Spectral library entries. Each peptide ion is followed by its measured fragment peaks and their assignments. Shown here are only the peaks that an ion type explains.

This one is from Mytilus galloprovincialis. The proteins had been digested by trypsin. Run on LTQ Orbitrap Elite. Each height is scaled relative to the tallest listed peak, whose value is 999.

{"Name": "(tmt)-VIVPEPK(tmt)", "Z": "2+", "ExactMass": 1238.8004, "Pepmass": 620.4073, "mz": [230.170, 301.244, 329.239, 376.275, 414.329, 442.323, 473.328, 513.393, 541.390, 584.356, 602.366, 699.423, 767.483, 798.492], "intensity": [999, 222, 382, 173, 60, 404, 520, 26, 236, 27, 42, 312, 27, 61], "assignment": ["cleaved tag", "a1+", "b1+", "y1+", "a2+", "b2+", "y2+", "a3+", "b3+", "y3-H2O+", "y3+", "y4+", "b5+", "y5+"]}
Estimated probability: 99%

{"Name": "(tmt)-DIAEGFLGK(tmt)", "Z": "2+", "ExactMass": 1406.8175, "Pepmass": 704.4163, "mz": [120.081, 230.170, 258.108, 334.140, 345.197, 376.276, 430.286, 433.297, 458.281, 501.322, 529.318, 546.381, 630.366, 658.361, 693.450, 715.382, 750.470, 834.455, 862.449, 879.514, 947.541, 950.550, 975.535, 1063.633, 1407.822], "intensity": [76, 775, 45, 24, 999, 150, 261, 357, 323, 80, 260, 201, 125, 218, 81, 356, 190, 290, 259, 93, 36, 128, 86, 77, 203], "assignment": ["Imm-F", "cleaved tag", "AEG internal", "EGF internal", "b1+", "y1+", "a2+", "y2+", "b2+", "a3+", "b3+", "y3+", "a4+", "b4+", "y4+", "b5+", "y5+", "a6+", "b6+", "y6+", "a7+", "y7+", "b7+", "y8+", "precursor+"]}
Estimated probability: 99%

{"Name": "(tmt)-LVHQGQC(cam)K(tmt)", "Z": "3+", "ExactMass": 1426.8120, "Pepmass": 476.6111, "mz": [110.071, 230.170, 315.259, 343.255, 376.276, 414.328, 442.323, 536.307, 551.388, 579.382, 647.338, 664.365, 704.359, 707.441, 721.387, 764.462, 832.420, 849.445], "intensity": [630, 799, 231, 717, 382, 190, 999, 304, 206, 359, 80, 72, 54, 50, 177, 86, 68, 53], "assignment": ["Imm-H", "cleaved tag", "a1+", "b1+", "y1+", "a2+", "b2+", "y2+", "a3+", "b3+", "y3-NH3+", "y3+", "y4-NH3+", "b4+", "y4+", "b5+", "y5-NH3+", "y5+"]}
Estimated probability: 99%